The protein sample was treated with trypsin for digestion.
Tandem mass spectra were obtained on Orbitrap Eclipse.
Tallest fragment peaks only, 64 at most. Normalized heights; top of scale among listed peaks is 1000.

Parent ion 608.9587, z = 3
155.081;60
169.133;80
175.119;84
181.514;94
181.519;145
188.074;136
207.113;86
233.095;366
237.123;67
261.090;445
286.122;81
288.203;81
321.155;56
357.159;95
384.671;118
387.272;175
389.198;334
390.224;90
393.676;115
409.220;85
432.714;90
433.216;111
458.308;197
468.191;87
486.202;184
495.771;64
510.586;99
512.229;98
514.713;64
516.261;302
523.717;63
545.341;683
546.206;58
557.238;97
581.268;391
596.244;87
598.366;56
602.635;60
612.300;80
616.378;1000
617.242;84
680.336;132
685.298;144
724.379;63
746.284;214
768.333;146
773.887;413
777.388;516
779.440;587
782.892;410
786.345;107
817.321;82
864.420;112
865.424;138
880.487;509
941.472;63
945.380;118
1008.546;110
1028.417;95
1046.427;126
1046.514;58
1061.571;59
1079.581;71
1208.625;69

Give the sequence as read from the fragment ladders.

A neutral mass of 1823.854 Da follows from the precursor at m/z 608.9587 with charge 3+.

For the y series, read from the C-terminus and start from water plus a proton (19.018):
y1 175.119: +156.101 = R
y2 288.203: +113.084 = L/I
y3 387.272: +99.069 = V
y4 458.308: +71.036 = A
y5 545.341: +87.033 = S
y6 616.378: +71.037 = A
y7 779.440: +163.062 = Y
y8 880.487: +101.047 = T
y9 1008.546: +128.059 = Q
y10 1079.581: +71.035 = A
y11 1208.625: +129.044 = E
From the final y ion to the full peptide (MH+): 616.24 = a stretch that the mass alone does not identify

b series from the N-terminal end, starting value H+ (1.007):
b2 261.090: +260.083 = possibly E + M
b? 546.206: +285.116 = a stretch that the mass alone does not identify
b? 617.242: +71.036 = A
b? 746.284: +129.042 = E
b? 817.321: +71.037 = A
b? 945.380: +128.059 = Q
b? 1046.427: +101.047 = T

What the steps support is [260.083 Da][285.116 Da]AEAQTYASAVLR; they leave the rest open. Leu and Ile weigh the same, so both are written L.

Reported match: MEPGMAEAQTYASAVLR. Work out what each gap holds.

ME accounts for the 260.083 gap (calc. 260.083).
PGM accounts for the 285.116 gap (calc. 285.115).
Its calculated mass is 1823.855 Da, and the precursor gives 1823.854.

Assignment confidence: very high, 99%
Peak labels:
155.081 internal-PG
175.119 y(1)
233.095 a(2)
261.090 b(2)
286.122 internal-PGM
288.203 y(2)
357.159 internal-PGMA
387.272 y(3)
390.224 y(7)²⁺
458.308 y(4)
486.202 internal-PGMAE
495.771 y(9)-H2O²⁺
545.341 y(5)
546.206 b(5)
557.238 internal-PGMAEA
598.366 y(6)-H2O
616.378 y(6)
617.242 b(6)
746.284 b(7)
773.887 y(15)-H2O²⁺
779.440 y(7)
782.892 y(15)²⁺
817.321 b(8)
880.487 y(8)
945.380 b(9)
1008.546 y(9)
1028.417 b(10)-H2O
1046.427 b(10)
1061.571 y(10)-H2O
1079.581 y(10)
1208.625 y(11)